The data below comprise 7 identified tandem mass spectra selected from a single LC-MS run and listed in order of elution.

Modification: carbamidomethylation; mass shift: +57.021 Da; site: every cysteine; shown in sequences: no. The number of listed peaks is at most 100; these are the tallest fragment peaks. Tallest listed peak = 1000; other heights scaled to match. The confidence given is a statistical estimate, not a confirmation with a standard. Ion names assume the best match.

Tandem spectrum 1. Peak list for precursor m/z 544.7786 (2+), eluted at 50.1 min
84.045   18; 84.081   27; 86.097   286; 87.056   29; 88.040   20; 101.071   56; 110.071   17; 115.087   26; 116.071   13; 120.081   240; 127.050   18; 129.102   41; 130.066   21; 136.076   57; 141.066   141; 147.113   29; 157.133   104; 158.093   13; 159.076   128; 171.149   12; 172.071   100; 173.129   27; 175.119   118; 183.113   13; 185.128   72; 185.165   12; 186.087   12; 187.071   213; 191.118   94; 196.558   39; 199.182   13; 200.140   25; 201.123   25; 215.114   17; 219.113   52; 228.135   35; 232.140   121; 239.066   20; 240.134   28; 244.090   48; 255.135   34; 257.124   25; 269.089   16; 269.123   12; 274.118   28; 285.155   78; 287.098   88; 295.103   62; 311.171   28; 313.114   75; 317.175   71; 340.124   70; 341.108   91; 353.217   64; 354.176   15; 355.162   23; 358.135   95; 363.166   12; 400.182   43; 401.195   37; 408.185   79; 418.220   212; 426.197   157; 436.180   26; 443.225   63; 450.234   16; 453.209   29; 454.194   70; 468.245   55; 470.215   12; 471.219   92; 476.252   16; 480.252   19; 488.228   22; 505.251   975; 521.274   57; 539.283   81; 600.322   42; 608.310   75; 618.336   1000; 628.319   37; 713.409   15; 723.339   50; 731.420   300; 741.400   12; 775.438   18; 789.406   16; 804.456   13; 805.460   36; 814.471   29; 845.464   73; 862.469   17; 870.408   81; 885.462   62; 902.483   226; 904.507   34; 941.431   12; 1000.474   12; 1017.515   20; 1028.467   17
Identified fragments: 86.097 L/I immonium, 87.056 N immonium, 88.040 D immonium, 158.093 y1-NH3, 159.076 a2, 172.071 int GN, 173.129 int LS-CO, 175.119 y1, 183.113 int LS-H2O, 187.071 b2, 200.140 int NL-CO, 201.123 int LS, 215.114 y2-NH3, 228.135 int NL, 232.140 y2, 244.090 b3, 274.118 int SW, 285.155 int GNL, 287.098 int DGN, 340.124 b4-H2O, 341.108 b4-NH3, 358.135 b4, 400.182 int DGNL, 401.195 y3-NH3, 418.220 y3, 443.225 a5, 453.209 b5-H2O, 454.194 b5-NH3, 471.219 b5, 488.228 y4-NH3, 505.251 y4, 600.322 y5-H2O, 618.336 y5, 713.409 y6-H2O, 731.420 y6, 845.464 y7, 885.462 y8-NH3, 902.483 y8, 1000.474 y9-NH3, 1017.515 y9
Potential peptides:
- ADGNLLSWGR | 99%

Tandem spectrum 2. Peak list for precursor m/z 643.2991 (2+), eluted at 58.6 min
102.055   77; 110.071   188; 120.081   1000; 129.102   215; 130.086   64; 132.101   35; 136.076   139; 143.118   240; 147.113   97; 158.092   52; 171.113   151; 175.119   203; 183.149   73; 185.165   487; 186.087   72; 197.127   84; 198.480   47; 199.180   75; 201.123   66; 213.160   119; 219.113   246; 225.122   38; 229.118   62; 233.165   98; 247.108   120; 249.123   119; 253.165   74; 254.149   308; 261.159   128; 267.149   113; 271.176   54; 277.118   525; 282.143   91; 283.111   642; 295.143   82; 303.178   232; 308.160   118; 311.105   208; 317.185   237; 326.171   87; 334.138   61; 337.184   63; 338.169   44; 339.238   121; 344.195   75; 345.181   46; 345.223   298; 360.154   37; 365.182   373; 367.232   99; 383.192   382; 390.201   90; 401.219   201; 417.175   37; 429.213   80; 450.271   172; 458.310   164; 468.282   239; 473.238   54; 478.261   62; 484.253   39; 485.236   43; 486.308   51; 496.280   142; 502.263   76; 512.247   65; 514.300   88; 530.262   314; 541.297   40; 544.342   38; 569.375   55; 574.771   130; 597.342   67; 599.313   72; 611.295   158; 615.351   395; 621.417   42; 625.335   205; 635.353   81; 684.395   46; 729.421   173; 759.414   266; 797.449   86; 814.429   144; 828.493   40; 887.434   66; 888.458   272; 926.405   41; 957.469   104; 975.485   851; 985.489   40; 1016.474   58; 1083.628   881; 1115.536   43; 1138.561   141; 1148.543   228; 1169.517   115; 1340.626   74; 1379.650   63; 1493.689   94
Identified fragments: 102.055 E immonium, 136.076 Y immonium, 158.092 y1-NH3, 175.119 y1, 247.108 b2-CH4SO, 271.176 y2-NH3, 283.111 a2, 311.105 b2, 334.138 b3-CH4SO, 345.223 y3, 458.310 y4, 611.295 precursor-CH4SO(2+), 759.414 y6, 888.458 y7, 957.469 y8-H2O, 975.485 y8, 1138.561 y9
Potential peptides:
- M(+15.99)YSEDWIGLR | 99%

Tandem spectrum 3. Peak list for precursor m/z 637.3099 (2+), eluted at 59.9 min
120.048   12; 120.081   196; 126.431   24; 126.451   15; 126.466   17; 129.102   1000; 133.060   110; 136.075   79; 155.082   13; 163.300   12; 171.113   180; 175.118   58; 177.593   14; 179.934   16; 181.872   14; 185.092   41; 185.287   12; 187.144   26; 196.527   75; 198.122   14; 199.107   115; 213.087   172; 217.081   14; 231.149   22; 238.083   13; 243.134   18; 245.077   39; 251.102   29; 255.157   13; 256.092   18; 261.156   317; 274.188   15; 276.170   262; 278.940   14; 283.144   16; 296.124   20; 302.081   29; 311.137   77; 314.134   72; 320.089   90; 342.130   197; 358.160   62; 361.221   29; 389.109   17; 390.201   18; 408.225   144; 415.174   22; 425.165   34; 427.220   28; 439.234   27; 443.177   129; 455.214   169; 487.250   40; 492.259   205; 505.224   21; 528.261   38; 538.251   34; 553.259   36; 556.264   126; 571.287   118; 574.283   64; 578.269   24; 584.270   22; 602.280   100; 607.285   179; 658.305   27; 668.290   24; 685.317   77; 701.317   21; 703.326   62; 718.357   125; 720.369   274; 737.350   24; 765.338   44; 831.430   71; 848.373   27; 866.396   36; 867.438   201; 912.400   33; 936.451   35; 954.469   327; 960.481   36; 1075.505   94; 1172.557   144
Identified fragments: 120.081 F immonium, 133.060 y1, 136.075 Y immonium, 171.113 a2, 199.107 b2, 261.156 y2, 296.124 b3-H2O, 314.134 b3, 342.130 int PDE, 358.160 int DEL, 390.201 int ELF, 408.225 y3, 425.165 b4-H2O, 439.234 int YFK, 443.177 b4, 455.214 int PDEL, 505.224 int DELF, 538.251 y8(2+), 556.264 b5, 571.287 y4, 578.269 y9-NH3(2+), 602.280 int PDELF, 685.317 b6-H2O, 701.317 y5-NH3, 703.326 b6, 718.357 y5, 831.430 y6, 848.373 b7-H2O, 866.396 b7, 960.481 y7, 1075.505 y8, 1172.557 y9
Potential peptides:
- TPDELFYFKN | 99%
Likely also present: DGM(+15.99)SFLDMSVR (2+), giving 175.118 y1, 274.188 y2, 320.089 b3, 361.221 y3, 492.259 y4, 607.285 y5, 720.369 y6, 867.438 y7, 954.469 y8

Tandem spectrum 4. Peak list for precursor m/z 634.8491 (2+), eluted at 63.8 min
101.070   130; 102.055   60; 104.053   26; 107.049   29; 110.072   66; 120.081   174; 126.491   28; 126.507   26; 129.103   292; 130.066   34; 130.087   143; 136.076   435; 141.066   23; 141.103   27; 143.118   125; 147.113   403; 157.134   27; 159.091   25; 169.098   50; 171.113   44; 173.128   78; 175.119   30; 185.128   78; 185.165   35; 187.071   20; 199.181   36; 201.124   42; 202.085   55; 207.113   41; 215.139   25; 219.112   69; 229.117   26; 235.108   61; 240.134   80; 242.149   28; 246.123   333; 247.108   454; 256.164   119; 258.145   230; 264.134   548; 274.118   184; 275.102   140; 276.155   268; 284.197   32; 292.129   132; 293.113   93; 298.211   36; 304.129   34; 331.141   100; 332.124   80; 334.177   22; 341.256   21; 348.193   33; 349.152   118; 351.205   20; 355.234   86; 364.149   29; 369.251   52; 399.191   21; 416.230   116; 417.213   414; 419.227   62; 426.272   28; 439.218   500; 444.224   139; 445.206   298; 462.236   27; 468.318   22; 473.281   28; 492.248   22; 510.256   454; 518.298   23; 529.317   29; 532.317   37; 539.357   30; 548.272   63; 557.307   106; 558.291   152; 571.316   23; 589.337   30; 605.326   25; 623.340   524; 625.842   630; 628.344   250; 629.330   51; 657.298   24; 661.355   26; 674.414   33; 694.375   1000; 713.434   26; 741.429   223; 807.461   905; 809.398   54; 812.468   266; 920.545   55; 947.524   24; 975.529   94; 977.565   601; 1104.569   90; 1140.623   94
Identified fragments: 101.070 a1, 102.055 E immonium, 129.103 y1-H2O, 130.087 y1-NH3, 136.076 Y immonium, 143.118 int GL-CO, 147.113 y1, 157.134 int LA-CO, 171.113 int GL, 185.128 int LA, 207.113 int AY-CO, 235.108 int AY, 256.164 int ALA, 258.145 y2-H2O, 264.134 a2, 274.118 b2-H2O, 275.102 b2-NH3, 276.155 y2, 284.197 int GLL, 292.129 b2, 293.113 int YE, 298.211 int LLA, 331.141 b3-H2O, 332.124 b3-NH3, 334.177 int YGL, 348.193 int LAY, 349.152 b3, 355.234 int GLLA, 364.149 int AYE, 369.251 int LALA, 419.227 int ALAY, 439.218 y3, 444.224 b4-H2O, 445.206 b4-NH3, 462.236 b4, 492.248 y4-H2O, 510.256 y4, 557.307 b5-H2O, 558.291 b5-NH3, 605.326 y5-H2O, 623.340 y5, 625.842 precursor-H2O(2+), 628.344 b6-H2O, 629.330 b6-NH3, 694.375 y6, 741.429 b7-H2O, 807.461 y7, 812.468 b8-H2O, 920.545 y8, 975.529 b9-H2O, 977.565 y9, 1104.569 b10-H2O, 1140.623 y10
Potential peptides:
- QYGLLALAYEK | 99%

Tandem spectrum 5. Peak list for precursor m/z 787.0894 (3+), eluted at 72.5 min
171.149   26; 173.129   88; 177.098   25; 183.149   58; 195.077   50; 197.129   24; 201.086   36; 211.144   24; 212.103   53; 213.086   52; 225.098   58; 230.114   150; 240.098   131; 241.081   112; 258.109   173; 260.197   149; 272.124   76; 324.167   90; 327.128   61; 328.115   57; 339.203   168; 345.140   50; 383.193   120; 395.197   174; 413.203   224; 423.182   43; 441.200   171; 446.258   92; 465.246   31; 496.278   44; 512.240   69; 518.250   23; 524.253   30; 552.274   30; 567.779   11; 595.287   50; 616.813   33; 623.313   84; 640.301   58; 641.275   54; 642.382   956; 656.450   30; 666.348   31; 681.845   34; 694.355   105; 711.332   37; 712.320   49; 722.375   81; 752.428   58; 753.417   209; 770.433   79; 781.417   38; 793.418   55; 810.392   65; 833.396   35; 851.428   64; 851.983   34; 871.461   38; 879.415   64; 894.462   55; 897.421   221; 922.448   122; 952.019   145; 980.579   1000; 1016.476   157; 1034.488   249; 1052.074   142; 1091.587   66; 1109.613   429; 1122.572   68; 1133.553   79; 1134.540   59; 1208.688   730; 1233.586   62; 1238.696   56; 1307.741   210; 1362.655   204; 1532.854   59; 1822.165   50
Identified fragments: 183.149 int PI-CO, 197.129 int PV, 201.086 int AE, 211.144 int PI, 225.098 int SH, 230.114 a2, 240.098 b2-H2O, 241.081 b2-NH3, 258.109 b2, 260.197 y2, 272.124 int AEA, 324.167 int VSH, 327.128 b3-H2O, 328.115 b3-NH3, 339.203 int PIQ, 345.140 b3, 383.193 int PVGE, 441.200 b4-NH3, 446.258 y4, 465.246 int HVVE, 496.278 int PVGEL, 512.240 b5-NH3, 518.250 b10-NH3(2+), 567.779 b11-NH3(2+), 616.813 b12-H2O(2+), 640.301 b6-H2O, 641.275 b6-NH3, 642.382 y6, 711.332 b7-H2O, 712.320 b7-NH3, 752.428 y7-H2O, 753.417 y7-NH3, 770.433 y7, 781.417 precursor-NH3(3+), 810.392 b8-H2O, 897.421 b9-H2O, 980.579 y9, 1034.488 b10-H2O, 1109.613 y10, 1133.553 b11-H2O, 1134.540 b11-NH3, 1208.688 y11, 1307.741 y12, 1362.655 b13-NH3
Potential peptides:
- QESIAEAVSHVVEPIQPVGELK | 90%

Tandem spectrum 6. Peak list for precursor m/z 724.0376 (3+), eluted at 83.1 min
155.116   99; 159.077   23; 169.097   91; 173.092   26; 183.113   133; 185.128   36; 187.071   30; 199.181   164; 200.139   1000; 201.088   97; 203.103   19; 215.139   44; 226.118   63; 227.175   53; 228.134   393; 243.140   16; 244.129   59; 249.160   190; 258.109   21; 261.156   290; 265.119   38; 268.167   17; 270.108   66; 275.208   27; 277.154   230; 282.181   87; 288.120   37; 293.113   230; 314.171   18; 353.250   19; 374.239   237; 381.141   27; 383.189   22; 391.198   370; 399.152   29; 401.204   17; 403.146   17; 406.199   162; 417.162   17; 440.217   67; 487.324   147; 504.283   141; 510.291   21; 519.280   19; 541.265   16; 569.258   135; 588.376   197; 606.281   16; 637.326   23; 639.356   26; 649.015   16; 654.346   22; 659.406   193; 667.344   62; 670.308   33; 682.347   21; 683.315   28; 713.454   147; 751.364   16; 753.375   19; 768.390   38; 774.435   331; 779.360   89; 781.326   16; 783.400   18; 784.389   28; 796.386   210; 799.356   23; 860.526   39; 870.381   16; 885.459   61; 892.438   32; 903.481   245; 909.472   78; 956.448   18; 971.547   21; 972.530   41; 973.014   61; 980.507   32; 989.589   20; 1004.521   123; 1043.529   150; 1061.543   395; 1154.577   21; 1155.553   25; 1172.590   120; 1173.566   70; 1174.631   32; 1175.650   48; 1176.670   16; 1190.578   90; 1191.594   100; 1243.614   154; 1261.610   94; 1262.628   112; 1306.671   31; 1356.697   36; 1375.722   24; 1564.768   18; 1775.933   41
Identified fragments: 159.077 int GT, 173.092 int AT, 185.128 int IA, 187.071 int EG, 199.181 int LL-CO, 200.139 a2, 201.088 int AE, 215.139 int TL, 227.175 int LL, 228.134 b2, 244.129 y2-NH3, 249.160 int IY-CO, 258.109 int AEG, 261.156 y2, 265.119 int YE-CO, 270.108 int EGT-H2O, 277.154 int IY, 288.120 int EGT, 293.113 int YE, 314.171 int EIA, 374.239 y3, 391.198 b3, 401.204 int DATL, 403.146 int GTED, 406.199 int LYE, 417.162 int EGTE, 440.217 int YLY, 487.324 y4, 504.283 b4, 519.280 int LYEI, 569.258 int YLYE, 588.376 y5, 659.406 y6, 667.344 b5, 768.390 a6, 774.435 y7, 779.360 b6-NH3, 796.386 b6, 885.459 y8-H2O, 892.438 b7-NH3, 903.481 y8, 909.472 b7, 980.507 b8, 1004.521 y9, 1043.529 y10-H2O, 1061.543 y10, 1172.590 y11-H2O, 1173.566 y11-NH3, 1190.578 y11, 1243.614 y12-H2O, 1261.610 y12, 1356.697 y13-H2O
Potential peptides:
- NIYLYEIAEGTEDATLLNK | 99%

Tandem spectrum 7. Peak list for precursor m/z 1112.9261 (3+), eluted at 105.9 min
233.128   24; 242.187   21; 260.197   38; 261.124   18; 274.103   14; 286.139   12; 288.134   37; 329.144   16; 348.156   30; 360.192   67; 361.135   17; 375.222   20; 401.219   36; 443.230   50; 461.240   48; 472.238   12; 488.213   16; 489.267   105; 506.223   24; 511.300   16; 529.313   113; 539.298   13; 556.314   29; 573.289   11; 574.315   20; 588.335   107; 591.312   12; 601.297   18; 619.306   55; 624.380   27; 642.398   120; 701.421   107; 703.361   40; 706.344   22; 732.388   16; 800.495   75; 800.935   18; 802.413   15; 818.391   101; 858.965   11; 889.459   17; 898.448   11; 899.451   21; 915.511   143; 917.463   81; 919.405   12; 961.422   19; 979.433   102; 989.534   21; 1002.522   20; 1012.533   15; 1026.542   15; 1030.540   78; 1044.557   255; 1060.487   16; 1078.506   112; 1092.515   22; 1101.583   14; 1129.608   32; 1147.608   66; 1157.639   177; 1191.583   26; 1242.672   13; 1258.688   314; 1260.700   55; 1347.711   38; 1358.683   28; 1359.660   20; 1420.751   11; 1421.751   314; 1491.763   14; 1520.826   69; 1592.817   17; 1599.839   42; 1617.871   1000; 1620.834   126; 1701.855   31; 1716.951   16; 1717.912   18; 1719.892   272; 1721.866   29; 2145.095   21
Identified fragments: 233.128 int PY-CO, 242.187 b2, 260.197 y2, 261.124 int PY, 274.103 int SGE, 286.139 int GEV, 288.134 int TW, 329.144 int VND, 348.156 int PYS, 360.192 int PVY, 361.135 int SSGE, 375.222 y3, 401.219 int TWL, 461.240 int LPYS, 472.238 y4-NH3, 489.267 y4, 506.223 int PYSSA, 511.300 b4-H2O, 529.313 b4, 574.315 b10(2+), 588.335 y5, 619.306 int PYSSAL, 624.380 b5-H2O, 642.398 b5, 701.421 y6, 703.361 int PVYTLE, 800.495 y7, 800.935 y14-NH3(2+), 802.413 b15-NH3(2+), 858.965 y15(2+), 915.511 y8, 989.534 b8, 1026.542 y9-H2O, 1044.557 y9, 1129.608 b10-H2O, 1147.608 b10, 1157.639 y10, 1242.672 b11-H2O, 1258.688 y11, 1260.700 b11, 1421.751 y12, 1520.826 y13, 1617.871 y14, 1620.834 b15, 1716.951 y15, 1719.892 b16
Potential peptides:
- IKTWLPYSSALSSGEVPVYTLEDVLVNDIK | 99%

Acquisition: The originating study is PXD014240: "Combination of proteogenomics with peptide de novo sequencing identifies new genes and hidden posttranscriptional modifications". Biological source: Sordaria macrospora. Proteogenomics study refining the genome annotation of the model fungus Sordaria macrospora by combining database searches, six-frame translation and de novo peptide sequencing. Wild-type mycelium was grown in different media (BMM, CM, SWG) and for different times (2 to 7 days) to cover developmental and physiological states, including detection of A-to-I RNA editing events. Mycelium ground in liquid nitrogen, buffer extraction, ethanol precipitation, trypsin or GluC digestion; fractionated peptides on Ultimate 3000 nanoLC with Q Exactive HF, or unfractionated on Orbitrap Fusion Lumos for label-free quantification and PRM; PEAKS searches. Protease: trypsin.